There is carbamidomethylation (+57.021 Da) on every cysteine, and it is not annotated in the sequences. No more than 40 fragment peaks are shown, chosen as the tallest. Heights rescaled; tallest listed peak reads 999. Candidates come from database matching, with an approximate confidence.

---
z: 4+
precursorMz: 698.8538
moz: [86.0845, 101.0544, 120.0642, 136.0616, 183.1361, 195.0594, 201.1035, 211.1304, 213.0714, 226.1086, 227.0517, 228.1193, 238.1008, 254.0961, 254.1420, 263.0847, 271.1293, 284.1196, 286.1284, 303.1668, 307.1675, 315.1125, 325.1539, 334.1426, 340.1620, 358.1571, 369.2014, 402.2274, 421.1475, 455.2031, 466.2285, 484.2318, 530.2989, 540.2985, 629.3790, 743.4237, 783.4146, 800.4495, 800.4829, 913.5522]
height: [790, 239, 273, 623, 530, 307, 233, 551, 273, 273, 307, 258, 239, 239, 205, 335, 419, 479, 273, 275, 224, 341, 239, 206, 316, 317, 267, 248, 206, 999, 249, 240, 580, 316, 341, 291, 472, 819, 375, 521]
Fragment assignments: 284.1196 b3-H2O; 334.1426 internal-AFD; 484.2318 b5-H2O; 530.2989 y4; 629.3790 y5; 743.4237 y6; 783.4146 y7-NH3; 800.4495 y7
Suggested sequence: ETALSAFDAQDYPLEDLIGNVQVQR
Certainty: possible
Measured neutral mass: 2791.386 Da

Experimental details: The sample material stems from Bacillus subtilis. Experimental condition: extract: phosphopeptide enrichment. The protein sample was treated with trypsin for digestion. Run on TripleTOF 5600.